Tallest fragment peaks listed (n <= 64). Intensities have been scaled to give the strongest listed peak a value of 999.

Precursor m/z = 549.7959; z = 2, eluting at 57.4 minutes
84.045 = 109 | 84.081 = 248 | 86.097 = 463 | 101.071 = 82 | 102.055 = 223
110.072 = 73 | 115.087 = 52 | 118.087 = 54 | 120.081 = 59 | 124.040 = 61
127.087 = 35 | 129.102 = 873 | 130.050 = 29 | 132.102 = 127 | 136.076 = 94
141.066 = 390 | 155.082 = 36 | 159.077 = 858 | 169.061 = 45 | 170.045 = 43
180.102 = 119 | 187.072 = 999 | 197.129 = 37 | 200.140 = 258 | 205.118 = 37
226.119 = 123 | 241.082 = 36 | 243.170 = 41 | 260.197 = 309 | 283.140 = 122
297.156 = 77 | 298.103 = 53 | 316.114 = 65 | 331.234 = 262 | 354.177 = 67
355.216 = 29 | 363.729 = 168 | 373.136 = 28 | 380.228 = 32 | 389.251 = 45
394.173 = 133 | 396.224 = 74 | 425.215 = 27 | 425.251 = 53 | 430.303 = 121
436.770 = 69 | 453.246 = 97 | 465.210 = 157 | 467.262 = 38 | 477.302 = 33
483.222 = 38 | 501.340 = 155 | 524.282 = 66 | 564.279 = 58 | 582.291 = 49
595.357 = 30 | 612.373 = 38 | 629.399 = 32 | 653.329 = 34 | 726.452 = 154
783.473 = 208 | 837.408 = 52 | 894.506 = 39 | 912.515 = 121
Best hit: GEEGPQAVAKL (confidence 0.99)
PTMs: none
Calculated mass: 1097.5717 Da
Error: +5.1 ppm
Intensity explained: 67%
Taxon: Homo sapiens
Order not shown by the fragments: G1-E2
Matched peaks:
m/z 187.072: b2
m/z 159.077: a2
m/z 86.097: imm L/I
m/z 260.197: y2
m/z 331.234: y3
m/z 200.140: internal AK
m/z 84.081: imm K-NH3
m/z 102.055: imm E
m/z 783.473: y8
m/z 363.729: y7^2+
m/z 501.340: y5
m/z 726.452: y7
m/z 132.102: y1
m/z 226.119: internal PQ
m/z 283.140: internal GPQ
m/z 912.515: y9
m/z 430.303: y4
m/z 84.045: imm E-H2O
m/z 101.071: imm Q
m/z 297.156: internal PQA
m/z 396.224: internal PQAV
m/z 354.177: internal GPQA
m/z 316.114: b3
m/z 298.103: b3-H2O
m/z 169.061: b2-H2O
m/z 243.170: y2-NH3
m/z 894.506: y9-H2O
m/z 612.373: y6-NH3
m/z 467.262: internal PQAVA
m/z 155.082: internal GP
m/z 127.087: internal GP-CO
m/z 629.399: y6
m/z 595.357: internal PQAVAK
m/z 355.216: y7-NH3^2+
m/z 373.136: b4

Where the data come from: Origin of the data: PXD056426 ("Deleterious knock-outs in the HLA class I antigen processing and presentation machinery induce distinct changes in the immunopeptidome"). Biological source: Homo sapiens. Sample conditions: strain: HAP1; material: cultured cells; extract: HLA class I immunopeptides (W6/32 immunoprecipitation). Keep in mind that nobody digested this sample with a protease before measuring it. Mass spectrometer Q Exactive HF, fragmentation HCD.